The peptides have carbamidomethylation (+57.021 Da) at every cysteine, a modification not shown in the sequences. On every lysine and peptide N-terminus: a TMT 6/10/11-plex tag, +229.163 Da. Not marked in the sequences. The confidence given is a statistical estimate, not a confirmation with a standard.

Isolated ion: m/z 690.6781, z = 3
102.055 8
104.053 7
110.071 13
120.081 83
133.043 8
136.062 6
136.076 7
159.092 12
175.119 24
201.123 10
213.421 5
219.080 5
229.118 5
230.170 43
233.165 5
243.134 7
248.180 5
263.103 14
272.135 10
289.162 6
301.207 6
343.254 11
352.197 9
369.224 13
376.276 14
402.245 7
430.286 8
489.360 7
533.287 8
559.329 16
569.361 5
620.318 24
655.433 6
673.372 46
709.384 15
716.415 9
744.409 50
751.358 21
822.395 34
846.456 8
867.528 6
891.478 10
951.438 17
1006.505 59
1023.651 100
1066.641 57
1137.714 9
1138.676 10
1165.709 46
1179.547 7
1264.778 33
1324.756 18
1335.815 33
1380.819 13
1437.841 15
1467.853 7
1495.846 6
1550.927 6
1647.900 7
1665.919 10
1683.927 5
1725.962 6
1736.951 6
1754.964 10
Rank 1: LSENAFDLEAMSMLNR [very high]
Elemental formula: C85[13C]4H145N22[15N]O29S2
Precursor error: +0.0 ppm
Share of listed intensity explained: 50%
Bonds covered: 15 of 15
From protein: Protein SON (SON, P18583)
Neutral mass: 2069.012 Da
Stretches of unproven order: none
Fragment annotation: 102.055: imm E; 104.053: imm M; 120.081: imm F; 175.119: y1; 201.123: internal-DL-CO; 219.080: internal-MS; 229.118: internal-DL; 230.170: tag ion; 243.134: internal-LE; 263.103: internal-FD; 272.135: y2-NH3; 289.162: y2; 343.254: b1; 402.245: y3; 430.286: b2; 533.287: y4; 559.329: b3; 620.318: y5; 673.372: b4; 716.415: a5; 744.409: b5; 751.358: y6; 822.395: y7; 891.478: b6; 951.438: y8; 1006.505: b7; 1179.547: y10

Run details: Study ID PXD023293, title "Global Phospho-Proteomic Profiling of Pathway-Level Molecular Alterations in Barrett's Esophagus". The sample comes from Homo sapiens. The sample: material: esophageal biopsy; multiplexed: Barrett's esophagus, paired adjacent normal and non-Barrett's control biopsies. Proteins were cut into peptides with trypsin. Measured on Q Exactive HF-X. Note that fragments of known charge are reported as if singly charged.